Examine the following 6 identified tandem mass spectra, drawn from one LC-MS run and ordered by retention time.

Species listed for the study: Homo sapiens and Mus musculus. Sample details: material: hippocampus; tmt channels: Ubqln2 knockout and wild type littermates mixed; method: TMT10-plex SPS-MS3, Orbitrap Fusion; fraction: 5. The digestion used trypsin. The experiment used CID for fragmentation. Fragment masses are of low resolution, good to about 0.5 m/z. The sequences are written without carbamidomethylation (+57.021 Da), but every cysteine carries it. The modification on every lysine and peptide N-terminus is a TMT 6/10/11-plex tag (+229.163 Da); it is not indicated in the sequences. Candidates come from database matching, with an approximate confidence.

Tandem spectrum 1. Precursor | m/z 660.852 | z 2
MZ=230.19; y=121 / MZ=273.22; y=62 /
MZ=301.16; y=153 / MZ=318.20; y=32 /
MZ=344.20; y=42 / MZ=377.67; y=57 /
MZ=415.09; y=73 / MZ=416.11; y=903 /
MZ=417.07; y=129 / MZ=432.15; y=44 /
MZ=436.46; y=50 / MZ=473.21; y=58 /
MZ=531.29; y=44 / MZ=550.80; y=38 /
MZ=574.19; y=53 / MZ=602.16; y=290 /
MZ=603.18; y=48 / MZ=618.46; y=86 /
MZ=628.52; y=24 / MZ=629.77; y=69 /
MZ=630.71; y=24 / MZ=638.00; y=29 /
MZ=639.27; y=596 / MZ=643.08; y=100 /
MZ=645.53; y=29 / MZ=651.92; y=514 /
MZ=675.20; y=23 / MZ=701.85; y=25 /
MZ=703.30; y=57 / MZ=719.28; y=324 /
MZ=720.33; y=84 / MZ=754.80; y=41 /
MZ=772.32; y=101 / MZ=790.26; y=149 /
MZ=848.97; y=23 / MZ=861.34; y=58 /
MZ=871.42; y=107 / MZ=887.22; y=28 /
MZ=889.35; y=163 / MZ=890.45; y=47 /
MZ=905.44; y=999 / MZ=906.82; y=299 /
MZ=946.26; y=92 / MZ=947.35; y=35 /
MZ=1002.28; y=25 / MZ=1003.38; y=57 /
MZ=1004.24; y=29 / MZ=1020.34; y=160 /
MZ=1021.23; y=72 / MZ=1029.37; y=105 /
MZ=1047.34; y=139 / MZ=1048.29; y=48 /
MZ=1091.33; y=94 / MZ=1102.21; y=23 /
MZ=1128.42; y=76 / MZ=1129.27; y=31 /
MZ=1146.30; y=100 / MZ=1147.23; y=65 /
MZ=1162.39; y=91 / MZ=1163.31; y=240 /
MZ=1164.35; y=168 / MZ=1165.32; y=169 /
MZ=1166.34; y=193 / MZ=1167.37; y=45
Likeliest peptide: AN(+0.98)GETSVGTVR, probability 99%
Labelled peaks:
MZ=230.19; y=121; assignment=unknown / MZ=273.22; y=62; assignment=a1+ /
MZ=301.16; y=153; assignment=b1+ / MZ=318.20; y=32; assignment=unknown /
MZ=344.20; y=42; assignment=unknown / MZ=377.67; y=57; assignment=unknown /
MZ=415.09; y=73; assignment=y4-NH3+ / MZ=416.11; y=903; assignment=b2+ /
MZ=417.07; y=129; assignment=b2+ isotope / MZ=432.15; y=44; assignment=y4+ /
MZ=436.46; y=50; assignment=unknown / MZ=473.21; y=58; assignment=b3+ /
MZ=531.29; y=44; assignment=y5+ / MZ=550.80; y=38; assignment=unknown /
MZ=574.19; y=53; assignment=a4+ / MZ=602.16; y=290; assignment=b4+ /
MZ=603.18; y=48; assignment=b4+ isotope / MZ=618.46; y=86; assignment=unknown /
MZ=628.52; y=24; assignment=unknown / MZ=629.77; y=69; assignment=unknown /
MZ=630.71; y=24; assignment=unknown / MZ=638.00; y=29; assignment=unknown /
MZ=639.27; y=596; assignment=unknown / MZ=643.08; y=100; assignment=unknown /
MZ=645.53; y=29; assignment=unknown / MZ=651.92; y=514; assignment=p-H2O++ /
MZ=675.20; y=23; assignment=a5+ / MZ=701.85; y=25; assignment=unknown /
MZ=703.30; y=57; assignment=b5+ / MZ=719.28; y=324; assignment=y7+ /
MZ=720.33; y=84; assignment=y7+ isotope / MZ=754.80; y=41; assignment=unknown /
MZ=772.32; y=101; assignment=b6-H2O+ / MZ=790.26; y=149; assignment=b6+ /
MZ=848.97; y=23; assignment=unknown / MZ=861.34; y=58; assignment=a7+ /
MZ=871.42; y=107; assignment=b7-H2O+ / MZ=887.22; y=28; assignment=unknown /
MZ=889.35; y=163; assignment=b7+ / MZ=890.45; y=47; assignment=b7+ isotope /
MZ=905.44; y=999; assignment=y9+ / MZ=906.82; y=299; assignment=unknown /
MZ=946.26; y=92; assignment=b8+ / MZ=947.35; y=35; assignment=b8+ isotope /
MZ=1002.28; y=25; assignment=y10-H2O+ / MZ=1003.38; y=57; assignment=y10-NH3+ /
MZ=1004.24; y=29; assignment=y10-NH3+ isotope / MZ=1020.34; y=160; assignment=y10+ /
MZ=1021.23; y=72; assignment=y10+ isotope / MZ=1029.37; y=105; assignment=b9-H2O+ /
MZ=1047.34; y=139; assignment=b9+ / MZ=1048.29; y=48; assignment=b9+ isotope /
MZ=1091.33; y=94; assignment=unknown / MZ=1102.21; y=23; assignment=unknown /
MZ=1128.42; y=76; assignment=b10-H2O+ / MZ=1129.27; y=31; assignment=b10-H2O+ isotope /
MZ=1146.30; y=100; assignment=unknown / MZ=1147.23; y=65; assignment=unknown /
MZ=1162.39; y=91; assignment=unknown / MZ=1163.31; y=240; assignment=unknown /
MZ=1164.35; y=168; assignment=unknown / MZ=1165.32; y=169; assignment=unknown /
MZ=1166.34; y=193; assignment=unknown / MZ=1167.37; y=45; assignment=unknown

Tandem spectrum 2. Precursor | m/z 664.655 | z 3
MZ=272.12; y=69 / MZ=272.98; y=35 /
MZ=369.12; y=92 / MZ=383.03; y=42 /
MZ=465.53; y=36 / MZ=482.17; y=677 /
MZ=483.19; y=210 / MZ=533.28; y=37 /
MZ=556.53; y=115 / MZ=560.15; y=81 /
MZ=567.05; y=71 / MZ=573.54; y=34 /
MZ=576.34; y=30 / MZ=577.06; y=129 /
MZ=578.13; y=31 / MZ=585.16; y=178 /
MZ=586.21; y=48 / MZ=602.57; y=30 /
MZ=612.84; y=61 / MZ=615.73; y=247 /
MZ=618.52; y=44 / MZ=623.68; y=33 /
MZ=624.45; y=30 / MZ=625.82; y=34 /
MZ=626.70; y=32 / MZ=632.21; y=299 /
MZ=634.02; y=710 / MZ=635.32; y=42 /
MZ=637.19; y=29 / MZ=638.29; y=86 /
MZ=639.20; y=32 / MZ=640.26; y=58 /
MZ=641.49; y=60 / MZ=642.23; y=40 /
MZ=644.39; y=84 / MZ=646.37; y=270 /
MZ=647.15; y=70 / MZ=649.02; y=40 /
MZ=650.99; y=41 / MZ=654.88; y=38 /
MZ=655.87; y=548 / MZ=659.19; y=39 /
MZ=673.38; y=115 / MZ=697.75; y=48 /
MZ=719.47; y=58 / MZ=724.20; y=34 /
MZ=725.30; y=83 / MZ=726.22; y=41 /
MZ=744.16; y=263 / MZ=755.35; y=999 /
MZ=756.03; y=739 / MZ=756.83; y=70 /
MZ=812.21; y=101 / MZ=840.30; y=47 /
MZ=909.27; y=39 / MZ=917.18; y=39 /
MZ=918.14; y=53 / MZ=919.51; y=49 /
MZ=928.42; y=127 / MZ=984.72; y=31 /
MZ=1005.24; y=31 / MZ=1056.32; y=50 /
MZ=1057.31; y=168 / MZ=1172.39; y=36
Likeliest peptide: ERYPSCEDQDLPPR via the M+1 peak, probability 98%
Labelled peaks:
MZ=272.12; y=69; assignment=y2+ / MZ=272.98; y=35; assignment=unknown /
MZ=369.12; y=92; assignment=y3+ / MZ=383.03; y=42; assignment=unknown /
MZ=465.53; y=36; assignment=unknown / MZ=482.17; y=677; assignment=y4+ /
MZ=483.19; y=210; assignment=y4+ isotope / MZ=533.28; y=37; assignment=unknown /
MZ=556.53; y=115; assignment=y9-H2O++ or y9-NH3++ / MZ=560.15; y=81; assignment=unknown /
MZ=567.05; y=71; assignment=unknown / MZ=573.54; y=34; assignment=unknown /
MZ=576.34; y=30; assignment=b7++ / MZ=577.06; y=129; assignment=unknown /
MZ=578.13; y=31; assignment=unknown / MZ=585.16; y=178; assignment=unknown /
MZ=586.21; y=48; assignment=unknown / MZ=602.57; y=30; assignment=unknown /
MZ=612.84; y=61; assignment=unknown / MZ=615.73; y=247; assignment=unknown /
MZ=618.52; y=44; assignment=unknown / MZ=623.68; y=33; assignment=unknown /
MZ=624.45; y=30; assignment=unknown / MZ=625.82; y=34; assignment=unknown /
MZ=626.70; y=32; assignment=unknown / MZ=632.21; y=299; assignment=unknown /
MZ=634.02; y=710; assignment=b8++ / MZ=635.32; y=42; assignment=unknown /
MZ=637.19; y=29; assignment=unknown / MZ=638.29; y=86; assignment=unknown /
MZ=639.20; y=32; assignment=unknown / MZ=640.26; y=58; assignment=unknown /
MZ=641.49; y=60; assignment=unknown / MZ=642.23; y=40; assignment=unknown /
MZ=644.39; y=84; assignment=unknown / MZ=646.37; y=270; assignment=unknown /
MZ=647.15; y=70; assignment=unknown / MZ=649.02; y=40; assignment=unknown /
MZ=650.99; y=41; assignment=unknown / MZ=654.88; y=38; assignment=unknown /
MZ=655.87; y=548; assignment=unknown / MZ=659.19; y=39; assignment=unknown /
MZ=673.38; y=115; assignment=unknown / MZ=697.75; y=48; assignment=b9++ /
MZ=719.47; y=58; assignment=unknown / MZ=724.20; y=34; assignment=unknown /
MZ=725.30; y=83; assignment=y6+ / MZ=726.22; y=41; assignment=y6+ isotope /
MZ=744.16; y=263; assignment=unknown / MZ=755.35; y=999; assignment=b10++ /
MZ=756.03; y=739; assignment=unknown / MZ=756.83; y=70; assignment=unknown /
MZ=812.21; y=101; assignment=b11++ / MZ=840.30; y=47; assignment=y7+ /
MZ=909.27; y=39; assignment=unknown / MZ=917.18; y=39; assignment=unknown /
MZ=918.14; y=53; assignment=unknown / MZ=919.51; y=49; assignment=unknown /
MZ=928.42; y=127; assignment=unknown / MZ=984.72; y=31; assignment=unknown /
MZ=1005.24; y=31; assignment=unknown / MZ=1056.32; y=50; assignment=unknown /
MZ=1057.31; y=168; assignment=unknown / MZ=1172.39; y=36; assignment=unknown

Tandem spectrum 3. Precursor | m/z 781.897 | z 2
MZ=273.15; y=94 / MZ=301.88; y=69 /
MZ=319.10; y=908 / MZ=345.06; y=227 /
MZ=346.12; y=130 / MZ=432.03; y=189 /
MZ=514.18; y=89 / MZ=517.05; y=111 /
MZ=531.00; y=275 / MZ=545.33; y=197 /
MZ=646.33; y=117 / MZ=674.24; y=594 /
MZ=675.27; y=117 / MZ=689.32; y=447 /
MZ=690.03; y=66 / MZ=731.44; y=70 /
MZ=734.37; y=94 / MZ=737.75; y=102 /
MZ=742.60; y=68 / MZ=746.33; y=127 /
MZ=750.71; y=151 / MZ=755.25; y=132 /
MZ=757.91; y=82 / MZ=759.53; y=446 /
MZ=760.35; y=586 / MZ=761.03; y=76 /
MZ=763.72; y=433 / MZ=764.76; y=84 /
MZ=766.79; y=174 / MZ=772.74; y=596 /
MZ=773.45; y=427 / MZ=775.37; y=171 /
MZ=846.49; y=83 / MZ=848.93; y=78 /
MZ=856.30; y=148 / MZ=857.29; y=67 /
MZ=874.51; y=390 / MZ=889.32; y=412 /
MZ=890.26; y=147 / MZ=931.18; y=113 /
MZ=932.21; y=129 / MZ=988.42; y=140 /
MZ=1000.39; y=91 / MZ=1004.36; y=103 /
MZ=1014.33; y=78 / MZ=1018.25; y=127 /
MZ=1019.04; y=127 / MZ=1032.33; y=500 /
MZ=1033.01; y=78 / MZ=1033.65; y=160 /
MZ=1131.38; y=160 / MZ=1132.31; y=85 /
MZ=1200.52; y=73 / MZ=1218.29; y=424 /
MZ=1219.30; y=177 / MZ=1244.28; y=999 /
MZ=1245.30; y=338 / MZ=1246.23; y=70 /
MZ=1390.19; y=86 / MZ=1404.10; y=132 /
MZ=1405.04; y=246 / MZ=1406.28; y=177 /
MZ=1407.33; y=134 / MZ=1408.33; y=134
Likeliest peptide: N(+0.98)SLETVGTPDSGR, probability 99%
Labelled peaks:
MZ=273.15; y=94; assignment=unknown / MZ=301.88; y=69; assignment=y3-NH3+ /
MZ=319.10; y=908; assignment=y3+ / MZ=345.06; y=227; assignment=b1+ /
MZ=346.12; y=130; assignment=unknown / MZ=432.03; y=189; assignment=b2+ /
MZ=514.18; y=89; assignment=y5-NH3+ / MZ=517.05; y=111; assignment=a3+ /
MZ=531.00; y=275; assignment=y5+ / MZ=545.33; y=197; assignment=b3+ /
MZ=646.33; y=117; assignment=a4+ / MZ=674.24; y=594; assignment=b4+ /
MZ=675.27; y=117; assignment=b4+ isotope / MZ=689.32; y=447; assignment=y7+ /
MZ=690.03; y=66; assignment=unknown / MZ=731.44; y=70; assignment=unknown /
MZ=734.37; y=94; assignment=unknown / MZ=737.75; y=102; assignment=unknown /
MZ=742.60; y=68; assignment=unknown / MZ=746.33; y=127; assignment=unknown /
MZ=750.71; y=151; assignment=unknown / MZ=755.25; y=132; assignment=unknown /
MZ=757.91; y=82; assignment=unknown / MZ=759.53; y=446; assignment=unknown /
MZ=760.35; y=586; assignment=unknown / MZ=761.03; y=76; assignment=unknown /
MZ=763.72; y=433; assignment=unknown / MZ=764.76; y=84; assignment=unknown /
MZ=766.79; y=174; assignment=unknown / MZ=772.74; y=596; assignment=p-H2O++ /
MZ=773.45; y=427; assignment=unknown / MZ=775.37; y=171; assignment=b5+ /
MZ=846.49; y=83; assignment=unknown / MZ=848.93; y=78; assignment=unknown /
MZ=856.30; y=148; assignment=b6-H2O+ / MZ=857.29; y=67; assignment=unknown /
MZ=874.51; y=390; assignment=b6+ / MZ=889.32; y=412; assignment=y9+ /
MZ=890.26; y=147; assignment=y9+ isotope / MZ=931.18; y=113; assignment=b7+ /
MZ=932.21; y=129; assignment=unknown / MZ=988.42; y=140; assignment=unknown /
MZ=1000.39; y=91; assignment=y10-H2O+ / MZ=1004.36; y=103; assignment=unknown /
MZ=1014.33; y=78; assignment=b8-H2O+ / MZ=1018.25; y=127; assignment=y10+ /
MZ=1019.04; y=127; assignment=unknown / MZ=1032.33; y=500; assignment=b8+ /
MZ=1033.01; y=78; assignment=unknown / MZ=1033.65; y=160; assignment=unknown /
MZ=1131.38; y=160; assignment=y11+ / MZ=1132.31; y=85; assignment=y11+ isotope /
MZ=1200.52; y=73; assignment=y12-H2O+ / MZ=1218.29; y=424; assignment=y12+ /
MZ=1219.30; y=177; assignment=y12+ isotope / MZ=1244.28; y=999; assignment=b10+ /
MZ=1245.30; y=338; assignment=b10+ isotope / MZ=1246.23; y=70; assignment=unknown /
MZ=1390.19; y=86; assignment=unknown / MZ=1404.10; y=132; assignment=unknown /
MZ=1405.04; y=246; assignment=unknown / MZ=1406.28; y=177; assignment=unknown /
MZ=1407.33; y=134; assignment=unknown / MZ=1408.33; y=134; assignment=unknown

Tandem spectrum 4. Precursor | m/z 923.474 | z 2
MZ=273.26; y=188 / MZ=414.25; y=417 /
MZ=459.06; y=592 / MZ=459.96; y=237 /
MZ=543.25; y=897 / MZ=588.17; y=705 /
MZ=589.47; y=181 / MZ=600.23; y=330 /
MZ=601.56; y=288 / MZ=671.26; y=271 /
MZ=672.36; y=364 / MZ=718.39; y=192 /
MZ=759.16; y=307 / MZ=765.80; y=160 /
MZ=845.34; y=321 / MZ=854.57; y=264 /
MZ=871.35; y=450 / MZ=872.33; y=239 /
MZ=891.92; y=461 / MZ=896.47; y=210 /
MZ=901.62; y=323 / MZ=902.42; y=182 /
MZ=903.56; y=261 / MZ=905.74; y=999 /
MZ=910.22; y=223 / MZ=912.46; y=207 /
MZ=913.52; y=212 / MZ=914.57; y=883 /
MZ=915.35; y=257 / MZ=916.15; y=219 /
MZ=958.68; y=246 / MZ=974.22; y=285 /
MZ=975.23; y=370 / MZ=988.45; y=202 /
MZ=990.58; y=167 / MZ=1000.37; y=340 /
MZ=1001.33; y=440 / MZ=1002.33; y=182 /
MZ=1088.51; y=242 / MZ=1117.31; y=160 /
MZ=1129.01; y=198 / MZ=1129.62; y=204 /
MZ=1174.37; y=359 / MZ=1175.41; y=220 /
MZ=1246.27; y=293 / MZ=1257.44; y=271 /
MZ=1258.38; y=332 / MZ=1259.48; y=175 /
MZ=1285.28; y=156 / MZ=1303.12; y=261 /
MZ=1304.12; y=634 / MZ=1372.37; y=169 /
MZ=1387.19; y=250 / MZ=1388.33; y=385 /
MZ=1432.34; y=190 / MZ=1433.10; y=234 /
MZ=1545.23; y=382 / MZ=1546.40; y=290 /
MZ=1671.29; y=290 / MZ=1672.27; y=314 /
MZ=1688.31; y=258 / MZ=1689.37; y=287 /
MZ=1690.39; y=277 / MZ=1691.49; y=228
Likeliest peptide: AIEQ(+0.98)SIEQEEGLNR, probability 85% / AIEQSIEQEEGLN(+0.98)R, probability 5%
Labelled peaks, taking the likeliest candidate:
MZ=273.26; y=188; assignment=a1+ / MZ=414.25; y=417; assignment=b2+ /
MZ=459.06; y=592; assignment=y4+ / MZ=459.96; y=237; assignment=y4+ isotope /
MZ=543.25; y=897; assignment=b3+ / MZ=588.17; y=705; assignment=y5+ /
MZ=589.47; y=181; assignment=unknown / MZ=600.23; y=330; assignment=unknown /
MZ=601.56; y=288; assignment=unknown / MZ=671.26; y=271; assignment=unknown /
MZ=672.36; y=364; assignment=b4+ / MZ=718.39; y=192; assignment=unknown /
MZ=759.16; y=307; assignment=b5+ / MZ=765.80; y=160; assignment=unknown /
MZ=845.34; y=321; assignment=y7+ / MZ=854.57; y=264; assignment=unknown /
MZ=871.35; y=450; assignment=unknown / MZ=872.33; y=239; assignment=unknown /
MZ=891.92; y=461; assignment=unknown / MZ=896.47; y=210; assignment=unknown /
MZ=901.62; y=323; assignment=unknown / MZ=902.42; y=182; assignment=unknown /
MZ=903.56; y=261; assignment=unknown / MZ=905.74; y=999; assignment=unknown /
MZ=910.22; y=223; assignment=unknown / MZ=912.46; y=207; assignment=unknown /
MZ=913.52; y=212; assignment=unknown / MZ=914.57; y=883; assignment=p-H2O++ /
MZ=915.35; y=257; assignment=unknown / MZ=916.15; y=219; assignment=unknown /
MZ=958.68; y=246; assignment=unknown / MZ=974.22; y=285; assignment=y8+ /
MZ=975.23; y=370; assignment=unknown / MZ=988.45; y=202; assignment=unknown /
MZ=990.58; y=167; assignment=unknown / MZ=1000.37; y=340; assignment=unknown /
MZ=1001.33; y=440; assignment=b7+ / MZ=1002.33; y=182; assignment=b7+ isotope /
MZ=1088.51; y=242; assignment=unknown / MZ=1117.31; y=160; assignment=unknown /
MZ=1129.01; y=198; assignment=unknown / MZ=1129.62; y=204; assignment=b8+ /
MZ=1174.37; y=359; assignment=y10+ / MZ=1175.41; y=220; assignment=y10+ isotope /
MZ=1246.27; y=293; assignment=unknown / MZ=1257.44; y=271; assignment=unknown /
MZ=1258.38; y=332; assignment=b9+ / MZ=1259.48; y=175; assignment=b9+ isotope /
MZ=1285.28; y=156; assignment=unknown / MZ=1303.12; y=261; assignment=unknown /
MZ=1304.12; y=634; assignment=unknown / MZ=1372.37; y=169; assignment=unknown /
MZ=1387.19; y=250; assignment=unknown / MZ=1388.33; y=385; assignment=unknown /
MZ=1432.34; y=190; assignment=y12+ / MZ=1433.10; y=234; assignment=unknown /
MZ=1545.23; y=382; assignment=unknown / MZ=1546.40; y=290; assignment=unknown /
MZ=1671.29; y=290; assignment=unknown / MZ=1672.27; y=314; assignment=unknown /
MZ=1688.31; y=258; assignment=unknown / MZ=1689.37; y=287; assignment=unknown /
MZ=1690.39; y=277; assignment=unknown / MZ=1691.49; y=228; assignment=unknown

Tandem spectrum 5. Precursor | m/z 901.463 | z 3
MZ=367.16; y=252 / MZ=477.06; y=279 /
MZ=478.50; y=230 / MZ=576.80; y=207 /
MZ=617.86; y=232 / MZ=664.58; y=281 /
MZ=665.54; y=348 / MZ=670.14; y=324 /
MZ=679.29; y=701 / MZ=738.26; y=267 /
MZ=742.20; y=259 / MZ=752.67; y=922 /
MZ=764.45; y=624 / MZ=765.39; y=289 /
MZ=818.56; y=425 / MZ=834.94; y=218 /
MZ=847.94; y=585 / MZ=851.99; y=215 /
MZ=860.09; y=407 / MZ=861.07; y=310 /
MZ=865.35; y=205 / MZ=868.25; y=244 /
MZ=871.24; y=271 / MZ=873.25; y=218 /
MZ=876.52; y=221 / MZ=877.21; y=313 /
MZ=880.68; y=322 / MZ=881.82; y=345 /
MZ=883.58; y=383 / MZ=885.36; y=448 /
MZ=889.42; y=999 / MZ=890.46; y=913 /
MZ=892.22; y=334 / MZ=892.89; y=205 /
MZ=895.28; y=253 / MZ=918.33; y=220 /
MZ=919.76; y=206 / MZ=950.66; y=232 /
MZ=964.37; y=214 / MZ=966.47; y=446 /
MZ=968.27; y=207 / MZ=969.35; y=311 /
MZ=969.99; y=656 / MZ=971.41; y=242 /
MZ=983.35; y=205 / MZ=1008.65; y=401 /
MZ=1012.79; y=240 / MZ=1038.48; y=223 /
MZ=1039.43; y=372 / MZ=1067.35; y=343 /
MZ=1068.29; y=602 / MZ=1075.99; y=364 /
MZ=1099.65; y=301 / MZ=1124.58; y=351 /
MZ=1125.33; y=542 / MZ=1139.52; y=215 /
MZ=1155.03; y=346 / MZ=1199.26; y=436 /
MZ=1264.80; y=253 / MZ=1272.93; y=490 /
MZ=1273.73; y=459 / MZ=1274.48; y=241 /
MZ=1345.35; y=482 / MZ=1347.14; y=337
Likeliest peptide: HSPGEITGPGGHFMTSDSSLTK via the M+1 peak, probability 99%
Labelled peaks:
MZ=367.16; y=252; assignment=b1+ / MZ=477.06; y=279; assignment=y2+ /
MZ=478.50; y=230; assignment=unknown / MZ=576.80; y=207; assignment=unknown /
MZ=617.86; y=232; assignment=unknown / MZ=664.58; y=281; assignment=unknown /
MZ=665.54; y=348; assignment=unknown / MZ=670.14; y=324; assignment=unknown /
MZ=679.29; y=701; assignment=b12++ / MZ=738.26; y=267; assignment=unknown /
MZ=742.20; y=259; assignment=y11++ / MZ=752.67; y=922; assignment=b13++ /
MZ=764.45; y=624; assignment=y5+ / MZ=765.39; y=289; assignment=y5+ isotope /
MZ=818.56; y=425; assignment=unknown / MZ=834.94; y=218; assignment=unknown /
MZ=847.94; y=585; assignment=unknown / MZ=851.99; y=215; assignment=unknown /
MZ=860.09; y=407; assignment=unknown / MZ=861.07; y=310; assignment=unknown /
MZ=865.35; y=205; assignment=unknown / MZ=868.25; y=244; assignment=b15++ /
MZ=871.24; y=271; assignment=unknown / MZ=873.25; y=218; assignment=unknown /
MZ=876.52; y=221; assignment=unknown / MZ=877.21; y=313; assignment=unknown /
MZ=880.68; y=322; assignment=unknown / MZ=881.82; y=345; assignment=unknown /
MZ=883.58; y=383; assignment=unknown / MZ=885.36; y=448; assignment=unknown /
MZ=889.42; y=999; assignment=unknown / MZ=890.46; y=913; assignment=unknown /
MZ=892.22; y=334; assignment=unknown / MZ=892.89; y=205; assignment=unknown /
MZ=895.28; y=253; assignment=p-H2O+++ / MZ=918.33; y=220; assignment=unknown /
MZ=919.76; y=206; assignment=unknown / MZ=950.66; y=232; assignment=unknown /
MZ=964.37; y=214; assignment=unknown / MZ=966.47; y=446; assignment=y7+ /
MZ=968.27; y=207; assignment=unknown / MZ=969.35; y=311; assignment=b17++ /
MZ=969.99; y=656; assignment=unknown / MZ=971.41; y=242; assignment=unknown /
MZ=983.35; y=205; assignment=y17++ / MZ=1008.65; y=401; assignment=b8+ /
MZ=1012.79; y=240; assignment=b18++ / MZ=1038.48; y=223; assignment=y18-H2O++ /
MZ=1039.43; y=372; assignment=unknown / MZ=1067.35; y=343; assignment=y8+ /
MZ=1068.29; y=602; assignment=unknown / MZ=1075.99; y=364; assignment=y19++ /
MZ=1099.65; y=301; assignment=unknown / MZ=1124.58; y=351; assignment=y20++ /
MZ=1125.33; y=542; assignment=unknown / MZ=1139.52; y=215; assignment=unknown /
MZ=1155.03; y=346; assignment=unknown / MZ=1199.26; y=436; assignment=unknown /
MZ=1264.80; y=253; assignment=unknown / MZ=1272.93; y=490; assignment=unknown /
MZ=1273.73; y=459; assignment=unknown / MZ=1274.48; y=241; assignment=unknown /
MZ=1345.35; y=482; assignment=unknown / MZ=1347.14; y=337; assignment=unknown

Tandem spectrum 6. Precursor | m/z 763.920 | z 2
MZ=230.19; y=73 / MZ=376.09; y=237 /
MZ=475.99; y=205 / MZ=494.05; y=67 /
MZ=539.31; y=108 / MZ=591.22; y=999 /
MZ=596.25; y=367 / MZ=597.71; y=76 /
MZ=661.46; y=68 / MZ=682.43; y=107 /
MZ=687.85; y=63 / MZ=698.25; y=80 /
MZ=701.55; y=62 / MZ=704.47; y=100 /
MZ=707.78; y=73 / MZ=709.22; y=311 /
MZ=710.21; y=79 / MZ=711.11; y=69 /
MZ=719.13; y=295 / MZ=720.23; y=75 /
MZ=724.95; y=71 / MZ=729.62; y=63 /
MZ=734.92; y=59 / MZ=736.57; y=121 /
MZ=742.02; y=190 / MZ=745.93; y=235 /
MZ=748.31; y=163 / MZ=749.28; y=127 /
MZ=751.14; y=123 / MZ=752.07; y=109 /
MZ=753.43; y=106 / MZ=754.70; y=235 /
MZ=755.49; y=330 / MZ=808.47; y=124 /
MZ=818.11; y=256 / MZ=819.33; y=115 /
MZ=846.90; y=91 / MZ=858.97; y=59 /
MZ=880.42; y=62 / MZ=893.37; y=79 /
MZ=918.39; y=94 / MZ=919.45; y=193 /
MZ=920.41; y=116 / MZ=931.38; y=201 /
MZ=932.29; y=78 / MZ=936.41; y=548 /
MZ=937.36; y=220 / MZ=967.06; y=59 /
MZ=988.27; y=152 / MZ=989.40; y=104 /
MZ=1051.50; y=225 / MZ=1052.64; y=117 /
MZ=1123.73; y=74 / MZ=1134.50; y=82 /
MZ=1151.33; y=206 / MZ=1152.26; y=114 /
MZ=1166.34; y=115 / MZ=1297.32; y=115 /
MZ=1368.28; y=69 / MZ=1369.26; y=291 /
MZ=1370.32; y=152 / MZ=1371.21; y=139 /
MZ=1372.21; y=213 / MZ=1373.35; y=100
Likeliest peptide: MDN(+0.98)QVLGYK, probability 98%
Labelled peaks:
MZ=230.19; y=73; assignment=unknown / MZ=376.09; y=237; assignment=y1+ /
MZ=475.99; y=205; assignment=b2+ / MZ=494.05; y=67; assignment=unknown /
MZ=539.31; y=108; assignment=y2+ / MZ=591.22; y=999; assignment=b3+ /
MZ=596.25; y=367; assignment=y3+ / MZ=597.71; y=76; assignment=unknown /
MZ=661.46; y=68; assignment=unknown / MZ=682.43; y=107; assignment=unknown /
MZ=687.85; y=63; assignment=unknown / MZ=698.25; y=80; assignment=unknown /
MZ=701.55; y=62; assignment=unknown / MZ=704.47; y=100; assignment=unknown /
MZ=707.78; y=73; assignment=unknown / MZ=709.22; y=311; assignment=y4+ /
MZ=710.21; y=79; assignment=y4+ isotope / MZ=711.11; y=69; assignment=unknown /
MZ=719.13; y=295; assignment=b4+ / MZ=720.23; y=75; assignment=b4+ isotope /
MZ=724.95; y=71; assignment=unknown / MZ=729.62; y=63; assignment=unknown /
MZ=734.92; y=59; assignment=unknown / MZ=736.57; y=121; assignment=unknown /
MZ=742.02; y=190; assignment=unknown / MZ=745.93; y=235; assignment=unknown /
MZ=748.31; y=163; assignment=unknown / MZ=749.28; y=127; assignment=unknown /
MZ=751.14; y=123; assignment=unknown / MZ=752.07; y=109; assignment=unknown /
MZ=753.43; y=106; assignment=unknown / MZ=754.70; y=235; assignment=p-H2O++ /
MZ=755.49; y=330; assignment=unknown / MZ=808.47; y=124; assignment=y5+ /
MZ=818.11; y=256; assignment=b5+ / MZ=819.33; y=115; assignment=unknown /
MZ=846.90; y=91; assignment=unknown / MZ=858.97; y=59; assignment=unknown /
MZ=880.42; y=62; assignment=unknown / MZ=893.37; y=79; assignment=unknown /
MZ=918.39; y=94; assignment=unknown / MZ=919.45; y=193; assignment=y6-NH3+ /
MZ=920.41; y=116; assignment=y6-NH3+ isotope / MZ=931.38; y=201; assignment=b6+ /
MZ=932.29; y=78; assignment=b6+ isotope / MZ=936.41; y=548; assignment=y6+ /
MZ=937.36; y=220; assignment=y6+ isotope / MZ=967.06; y=59; assignment=unknown /
MZ=988.27; y=152; assignment=b7+ / MZ=989.40; y=104; assignment=b7+ isotope /
MZ=1051.50; y=225; assignment=y7+ / MZ=1052.64; y=117; assignment=y7+ isotope /
MZ=1123.73; y=74; assignment=unknown / MZ=1134.50; y=82; assignment=b8-NH3+ /
MZ=1151.33; y=206; assignment=b8+ / MZ=1152.26; y=114; assignment=b8+ isotope /
MZ=1166.34; y=115; assignment=y8+ / MZ=1297.32; y=115; assignment=unknown /
MZ=1368.28; y=69; assignment=unknown / MZ=1369.26; y=291; assignment=unknown /
MZ=1370.32; y=152; assignment=unknown / MZ=1371.21; y=139; assignment=unknown /
MZ=1372.21; y=213; assignment=unknown / MZ=1373.35; y=100; assignment=unknown